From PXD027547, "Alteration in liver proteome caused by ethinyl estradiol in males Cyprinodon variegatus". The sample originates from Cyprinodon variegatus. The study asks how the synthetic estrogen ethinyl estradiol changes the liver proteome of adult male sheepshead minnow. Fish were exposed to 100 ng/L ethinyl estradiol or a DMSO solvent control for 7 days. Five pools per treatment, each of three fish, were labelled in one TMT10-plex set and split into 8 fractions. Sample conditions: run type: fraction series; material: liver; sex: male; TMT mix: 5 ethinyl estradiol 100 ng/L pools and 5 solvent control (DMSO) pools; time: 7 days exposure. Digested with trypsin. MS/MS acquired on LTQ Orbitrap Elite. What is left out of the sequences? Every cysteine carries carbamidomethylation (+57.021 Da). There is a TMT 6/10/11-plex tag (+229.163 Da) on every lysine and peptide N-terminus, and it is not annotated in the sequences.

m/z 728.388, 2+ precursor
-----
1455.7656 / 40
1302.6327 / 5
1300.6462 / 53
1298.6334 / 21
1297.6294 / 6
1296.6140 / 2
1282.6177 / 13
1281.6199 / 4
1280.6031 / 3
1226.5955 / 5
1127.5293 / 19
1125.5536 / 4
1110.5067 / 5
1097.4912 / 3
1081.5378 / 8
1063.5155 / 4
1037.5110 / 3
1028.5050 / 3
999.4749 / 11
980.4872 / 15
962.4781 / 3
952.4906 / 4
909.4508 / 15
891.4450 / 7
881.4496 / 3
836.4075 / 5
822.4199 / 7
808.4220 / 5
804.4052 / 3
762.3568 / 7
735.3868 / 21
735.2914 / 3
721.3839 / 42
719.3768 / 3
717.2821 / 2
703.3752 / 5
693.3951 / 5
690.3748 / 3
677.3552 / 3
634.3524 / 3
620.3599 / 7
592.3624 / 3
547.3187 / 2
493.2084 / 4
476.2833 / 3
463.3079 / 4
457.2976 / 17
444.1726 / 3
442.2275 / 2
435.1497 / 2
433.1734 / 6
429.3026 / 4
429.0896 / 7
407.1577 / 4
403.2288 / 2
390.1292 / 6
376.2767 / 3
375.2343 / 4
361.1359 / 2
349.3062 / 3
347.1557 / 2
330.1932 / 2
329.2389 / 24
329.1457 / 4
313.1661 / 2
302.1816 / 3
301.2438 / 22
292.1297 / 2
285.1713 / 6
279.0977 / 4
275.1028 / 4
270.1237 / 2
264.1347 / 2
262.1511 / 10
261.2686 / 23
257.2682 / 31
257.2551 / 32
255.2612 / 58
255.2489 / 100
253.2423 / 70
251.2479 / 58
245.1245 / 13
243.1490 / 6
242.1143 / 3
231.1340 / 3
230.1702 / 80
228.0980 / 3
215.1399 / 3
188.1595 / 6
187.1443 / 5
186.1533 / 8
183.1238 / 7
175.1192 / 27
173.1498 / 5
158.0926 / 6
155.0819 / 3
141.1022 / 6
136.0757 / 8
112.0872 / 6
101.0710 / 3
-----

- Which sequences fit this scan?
  VQYDSSATISR, very high

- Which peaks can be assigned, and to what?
  101.07 Q immonium; 112.09 R-NH3 immonium; 136.08 Y immonium; 158.09 y1-NH3; 175.12 y1; 230.17 intact tag; 245.12 y2-NH3; 262.15 y2; 301.24 a1; 329.24 b1; 347.16 SSAT internal; 361.14 DSSA internal; 375.23 y3; 407.16 QYD internal; 429.30 a2; 457.30 b2; 476.28 y4; 547.32 y5; 592.36 a3; 620.36 b3; 634.35 y6; 703.38 y7-H2O; 719.38 parent-H2O++; 721.38 y7; 735.39 b4; 804.41 b5-H2O; 822.42 b5; 836.41 y8; 891.45 b6-H2O; 909.45 b6; 952.49 a7; 962.48 b7-H2O; 980.49 b7; 999.47 y9; 1081.54 b8; 1110.51 y10-NH3; 1127.53 y10; 1455.77 parent

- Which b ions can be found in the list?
  b1, b2, b3, b4, b5, b6, b7 and b8.